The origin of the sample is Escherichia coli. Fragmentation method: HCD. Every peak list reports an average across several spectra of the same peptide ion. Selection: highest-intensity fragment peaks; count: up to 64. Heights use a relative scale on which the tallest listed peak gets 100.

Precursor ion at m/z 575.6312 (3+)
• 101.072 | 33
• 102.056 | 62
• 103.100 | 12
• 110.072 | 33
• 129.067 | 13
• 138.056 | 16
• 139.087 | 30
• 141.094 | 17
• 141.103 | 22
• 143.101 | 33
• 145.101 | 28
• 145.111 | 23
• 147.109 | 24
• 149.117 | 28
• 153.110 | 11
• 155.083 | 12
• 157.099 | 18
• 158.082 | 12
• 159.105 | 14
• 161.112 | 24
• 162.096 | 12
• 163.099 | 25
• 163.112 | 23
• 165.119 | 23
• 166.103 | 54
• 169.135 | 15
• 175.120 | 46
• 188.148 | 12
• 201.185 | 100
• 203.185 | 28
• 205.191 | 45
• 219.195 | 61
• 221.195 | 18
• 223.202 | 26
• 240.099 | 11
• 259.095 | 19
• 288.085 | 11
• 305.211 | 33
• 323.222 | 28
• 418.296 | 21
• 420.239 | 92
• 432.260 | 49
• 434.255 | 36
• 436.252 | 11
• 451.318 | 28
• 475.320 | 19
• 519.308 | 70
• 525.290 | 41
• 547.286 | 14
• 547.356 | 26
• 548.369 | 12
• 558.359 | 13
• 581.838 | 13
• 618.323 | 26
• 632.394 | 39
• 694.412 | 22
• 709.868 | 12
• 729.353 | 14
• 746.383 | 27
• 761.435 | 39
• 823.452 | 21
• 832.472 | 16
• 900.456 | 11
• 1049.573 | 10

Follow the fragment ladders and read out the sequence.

The precursor ion at m/z 575.6312 carries charge 3+, so its neutral mass is 1723.872 Da.

y ions: C-terminus first, starting mass water plus a proton (19.018):
y1 175.120: +156.102 = R
y(n) 432.260: +257.140 = a gap (could be R + T, in either order)
y(n) 547.286: +115.026 = D
y(n) 618.323: +71.037 = A
y(n) 746.383: +128.060 = Q
Subtracting the last y ion from MH+: 978.50 = a gap, not read here

The b series is read from the N-terminus and starts from a proton (1.007):
b1 420.239: +419.232 = D with the terminal +304.21
b2 519.308: +99.069 = V
b3 632.394: +113.086 = L/I
b4 761.435: +129.041 = E
b5 832.472: +71.037 = A

The complement of y 746.383 lies 147.03 from b 832.472: M(+15.99)

Reading, N- to C-terminus: [iTRAQ8plex]-DVLEAM[Oxidation]QAD<gap 257.140>R (unresolved stretches are given as masses). L is written for L/I.

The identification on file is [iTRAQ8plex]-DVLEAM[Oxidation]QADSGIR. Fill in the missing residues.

257.140 Da is SGI, whose residues add up to 257.138.
The peptide's calculated mass is 1723.872 Da.

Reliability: almost certain, 99%
Fragment matches: b1+ 420.239 | b2+ 519.308 | E immonium 102.056 | y4+ 432.260 | y1+ 175.120 | b3+ 632.394 | b4+ 761.435 | Q immonium 101.072 | intact tag 305.211 | y7+ 746.383 | y6+ 618.323 | b5+ 832.472 | y5+ 547.286 | y7-NH3+ 729.353 | y9-CH4SO+ 900.456